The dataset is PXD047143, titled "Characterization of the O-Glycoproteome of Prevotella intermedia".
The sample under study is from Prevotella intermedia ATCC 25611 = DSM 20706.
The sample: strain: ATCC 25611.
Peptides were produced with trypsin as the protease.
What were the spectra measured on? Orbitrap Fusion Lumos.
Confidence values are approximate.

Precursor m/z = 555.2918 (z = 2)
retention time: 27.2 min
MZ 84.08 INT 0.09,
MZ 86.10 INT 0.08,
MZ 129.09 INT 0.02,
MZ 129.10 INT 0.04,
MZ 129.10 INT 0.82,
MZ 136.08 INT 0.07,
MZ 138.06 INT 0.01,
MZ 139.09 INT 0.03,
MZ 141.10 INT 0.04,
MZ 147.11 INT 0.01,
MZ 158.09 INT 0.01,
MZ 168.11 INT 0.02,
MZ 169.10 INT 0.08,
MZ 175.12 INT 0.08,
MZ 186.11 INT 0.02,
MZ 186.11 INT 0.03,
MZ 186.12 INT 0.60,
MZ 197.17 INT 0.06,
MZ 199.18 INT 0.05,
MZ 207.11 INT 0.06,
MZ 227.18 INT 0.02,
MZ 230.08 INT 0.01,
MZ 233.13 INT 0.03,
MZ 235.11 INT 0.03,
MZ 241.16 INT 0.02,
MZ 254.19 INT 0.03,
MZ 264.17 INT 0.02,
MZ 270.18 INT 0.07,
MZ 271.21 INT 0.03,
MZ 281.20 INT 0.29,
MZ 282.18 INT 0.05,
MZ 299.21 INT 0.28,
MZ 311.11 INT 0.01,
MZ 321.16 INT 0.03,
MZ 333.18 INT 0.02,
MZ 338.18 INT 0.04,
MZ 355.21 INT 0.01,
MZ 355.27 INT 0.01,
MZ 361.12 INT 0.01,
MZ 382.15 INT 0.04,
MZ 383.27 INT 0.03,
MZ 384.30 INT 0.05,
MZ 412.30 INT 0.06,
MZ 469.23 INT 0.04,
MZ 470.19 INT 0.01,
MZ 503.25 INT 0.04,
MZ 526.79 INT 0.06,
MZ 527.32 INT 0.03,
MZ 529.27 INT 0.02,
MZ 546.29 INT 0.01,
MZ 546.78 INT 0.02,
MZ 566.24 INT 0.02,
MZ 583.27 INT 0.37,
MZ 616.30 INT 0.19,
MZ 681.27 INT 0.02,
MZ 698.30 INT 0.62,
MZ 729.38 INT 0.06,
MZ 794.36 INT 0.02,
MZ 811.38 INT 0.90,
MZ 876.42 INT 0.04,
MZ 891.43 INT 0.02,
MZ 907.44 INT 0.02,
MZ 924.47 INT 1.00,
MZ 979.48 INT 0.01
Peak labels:
mz,ion
175.12,y1+
338.18,y2+
469.23,y3+
583.27,y4+
698.30,y5+
811.38,y6+
924.47,y7+
526.79,y8++
186.12,b2+
299.21,b3+
412.30,b4+
527.32,b5+
158.09,y1-NH3+
321.16,y2-NH3+
566.24,y4-NH3+
681.27,y5-NH3+
794.36,y6-NH3+
907.44,y7-NH3+
168.11,b2-H2O+
169.10,b2-NH3+
281.20,b3-H2O+
282.18,b3-NH3+
271.21,a3+
384.30,a4+
546.29,p-H2O++
546.78,p-NH3++
199.18,int(LI-CO)
227.18,int(LI)
230.08,int(DN)
355.27,int(KLI)
361.12,int(DNM)
84.08,K-NH3 immonium
86.10,L/I immonium
136.08,Y immonium
Proposed peptide: GKLIDNMYR (confident, 99%)
PTMs: none
Elemental formula: C48H80N14O14S
Precursor mass error: -0.8 ppm
Matched intensity: 74%
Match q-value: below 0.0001
Precursor neutral mass: 1108.569 Da
Order taken from the database: none
Probable co-eluting peptide: AYM[Oxidation]IPADGEK, charge 2, m/z 555.76; its peaks: y1+ 147.11, b2+ 235.11, y3+ 333.18, b3+ 382.15, y6+ 616.30, y7+ 729.38, y8+ 876.42